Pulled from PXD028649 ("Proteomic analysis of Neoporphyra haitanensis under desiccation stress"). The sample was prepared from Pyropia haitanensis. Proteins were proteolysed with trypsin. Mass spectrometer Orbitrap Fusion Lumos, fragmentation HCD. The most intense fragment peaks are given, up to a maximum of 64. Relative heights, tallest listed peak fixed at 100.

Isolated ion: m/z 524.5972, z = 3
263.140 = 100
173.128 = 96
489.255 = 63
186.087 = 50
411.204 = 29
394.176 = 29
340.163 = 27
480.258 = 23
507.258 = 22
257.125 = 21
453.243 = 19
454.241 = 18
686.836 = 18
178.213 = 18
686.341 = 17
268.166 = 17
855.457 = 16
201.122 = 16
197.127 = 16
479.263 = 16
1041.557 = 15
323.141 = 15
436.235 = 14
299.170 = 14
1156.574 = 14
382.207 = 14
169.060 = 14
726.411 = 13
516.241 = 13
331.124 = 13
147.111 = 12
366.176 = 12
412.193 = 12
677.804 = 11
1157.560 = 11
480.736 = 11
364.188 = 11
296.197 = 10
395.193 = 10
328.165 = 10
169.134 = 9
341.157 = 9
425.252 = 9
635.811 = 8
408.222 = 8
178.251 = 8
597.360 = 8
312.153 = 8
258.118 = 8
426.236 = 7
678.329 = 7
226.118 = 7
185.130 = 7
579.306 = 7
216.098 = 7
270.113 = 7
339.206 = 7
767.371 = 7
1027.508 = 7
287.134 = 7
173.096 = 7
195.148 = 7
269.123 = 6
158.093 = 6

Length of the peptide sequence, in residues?
13 amino acid residues.

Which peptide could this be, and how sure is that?
SITNDWEEHLTVK - confident

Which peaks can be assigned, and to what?
147.111 -> y1+, 173.128 -> a2+, 201.122 -> b2+, 331.124 -> int TND, 597.360 -> y5+, 635.811 -> y10++, 686.341 -> y11++, 726.411 -> y6+, 855.457 -> y7+, 1041.557 -> y8+, 1156.574 -> y9+

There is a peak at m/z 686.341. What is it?
m/z 686.341 is y11++: the last 11 residues (TNDWEEHLTVK), charge 2+.

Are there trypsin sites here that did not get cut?
Missed cleavages: none.